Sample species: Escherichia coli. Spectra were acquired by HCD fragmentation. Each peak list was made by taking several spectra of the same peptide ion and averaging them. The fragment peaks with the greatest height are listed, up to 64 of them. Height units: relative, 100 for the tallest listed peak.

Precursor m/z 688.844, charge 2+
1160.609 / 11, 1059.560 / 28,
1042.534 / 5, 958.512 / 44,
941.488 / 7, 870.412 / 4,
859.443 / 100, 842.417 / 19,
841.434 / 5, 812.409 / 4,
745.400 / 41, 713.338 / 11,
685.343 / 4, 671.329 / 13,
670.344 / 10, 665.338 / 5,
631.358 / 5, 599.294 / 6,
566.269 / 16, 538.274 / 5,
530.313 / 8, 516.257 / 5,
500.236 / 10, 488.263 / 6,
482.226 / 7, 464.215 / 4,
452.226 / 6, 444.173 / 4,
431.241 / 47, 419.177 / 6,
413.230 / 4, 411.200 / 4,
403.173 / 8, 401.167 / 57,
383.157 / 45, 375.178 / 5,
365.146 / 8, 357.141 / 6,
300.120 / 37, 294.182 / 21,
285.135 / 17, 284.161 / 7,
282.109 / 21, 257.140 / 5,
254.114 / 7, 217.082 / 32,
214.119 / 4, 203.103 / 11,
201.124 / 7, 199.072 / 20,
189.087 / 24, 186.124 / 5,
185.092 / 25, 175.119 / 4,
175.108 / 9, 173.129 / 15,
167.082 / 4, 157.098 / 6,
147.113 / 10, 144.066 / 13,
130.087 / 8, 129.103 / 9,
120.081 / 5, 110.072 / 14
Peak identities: y1 +K = 147.113 | y2 +F = 294.182 | y3 +H = 431.241 | y4 +V = 530.313 | y5 +T = 631.358 | y7 +GG = 745.400 | y8 +N = 859.443 | y9 +V = 958.512 | y10 +T = 1059.560 | y11 +T = 1160.609 | b2 +DT = 217.082 | b4 +TT = 419.177 | y1-H2O = 129.103 | y1-NH3 = 130.087 | y3-H2O = 413.230 | y8-H2O = 841.434 | y8-NH3 = 842.417 | y9-NH3 = 941.488 | y10-NH3 = 1042.534 | b2-H2O = 199.072 | b3-H2O = 300.120 | b4-H2O = 401.167 | b5-H2O = 500.236 | a2 = 189.087 | internal TV-CO = 173.129 | internal TT-CO = 175.108 | internal TT-H2O = 185.092 | internal VN-CO = 186.124 | internal TV = 201.124 | internal TT = 203.103 | internal VN = 214.119 | internal HF-CO = 257.140 | internal HF = 285.135 | H immonium = 110.072 | F immonium = 120.081
Leading candidate: DTTTVNGGTVHFK
Certainty: 0.99
Elemental formula: C59H93N17O21
Order not shown by the fragments: D1-T2